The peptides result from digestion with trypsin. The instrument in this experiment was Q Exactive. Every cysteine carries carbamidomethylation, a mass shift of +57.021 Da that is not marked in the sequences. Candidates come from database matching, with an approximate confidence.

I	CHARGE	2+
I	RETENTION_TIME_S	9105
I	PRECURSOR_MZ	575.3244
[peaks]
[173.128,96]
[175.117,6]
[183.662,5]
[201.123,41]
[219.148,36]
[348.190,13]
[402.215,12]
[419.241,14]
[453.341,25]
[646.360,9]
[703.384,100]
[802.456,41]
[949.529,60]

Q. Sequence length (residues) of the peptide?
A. It contains 10 residues.

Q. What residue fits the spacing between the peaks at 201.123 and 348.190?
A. The residue mass of phenylalanine (F) is 147.068, which matches the gap of 147.067.

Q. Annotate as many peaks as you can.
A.
175.117 → y1
419.241 → y3
646.360 → y5
703.384 → y6
802.456 → y7
949.529 → y8
201.123 → b2
348.190 → b3
402.215 → y3-NH3
173.128 → a2

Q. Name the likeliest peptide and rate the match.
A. {"SIFVGNLPFR": "confident, 99%"}

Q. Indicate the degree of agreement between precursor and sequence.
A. Computed m/z 575.3244, giving 0.0 ppm error.

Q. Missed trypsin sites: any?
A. No, none.

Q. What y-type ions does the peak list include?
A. y1, y3, y5, y6, y7 and y8.

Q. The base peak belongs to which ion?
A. The ion at m/z 703.384 is y6, corresponding to the last 6 residues (GNLPFR), charge 1+.